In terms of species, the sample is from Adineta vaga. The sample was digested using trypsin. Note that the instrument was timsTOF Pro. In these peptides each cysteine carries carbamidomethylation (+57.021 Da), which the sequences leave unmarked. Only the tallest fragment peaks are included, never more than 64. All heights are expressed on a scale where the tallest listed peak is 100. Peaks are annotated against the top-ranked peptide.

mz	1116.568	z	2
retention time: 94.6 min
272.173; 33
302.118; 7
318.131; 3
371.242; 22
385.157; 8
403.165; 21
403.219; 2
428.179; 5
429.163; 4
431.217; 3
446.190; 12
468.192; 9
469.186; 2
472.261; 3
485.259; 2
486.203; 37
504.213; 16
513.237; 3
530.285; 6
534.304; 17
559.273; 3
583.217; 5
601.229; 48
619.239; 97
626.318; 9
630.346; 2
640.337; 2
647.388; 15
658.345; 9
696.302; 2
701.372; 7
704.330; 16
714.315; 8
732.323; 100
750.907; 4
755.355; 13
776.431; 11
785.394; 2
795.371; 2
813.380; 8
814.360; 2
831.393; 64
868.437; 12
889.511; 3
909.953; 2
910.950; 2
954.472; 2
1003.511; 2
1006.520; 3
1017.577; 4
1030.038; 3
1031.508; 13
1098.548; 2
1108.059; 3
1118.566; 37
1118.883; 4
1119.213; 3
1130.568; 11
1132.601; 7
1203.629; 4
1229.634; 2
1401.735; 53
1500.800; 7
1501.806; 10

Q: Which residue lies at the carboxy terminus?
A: Arginine, symbol R.

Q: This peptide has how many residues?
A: The peptide has 19 residues.

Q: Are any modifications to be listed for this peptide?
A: No modifications to list.

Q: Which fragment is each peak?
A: 272.17 -> y2 +PR | 371.24 -> y3 +V | 534.30 -> y4 +Y | 647.39 -> y5 +L | 776.43 -> y6 +E | 889.51 -> y7 +I | 1017.58 -> y8 +Q | 1132.60 -> y9 +D | 1203.63 -> y10 +A | 1401.74 -> y12 +PT | 701.37 -> y12 2+ | 626.32 -> internal-PTADQI

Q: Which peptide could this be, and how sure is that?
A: MQQTDNIPTADQIELYVPR (0.90)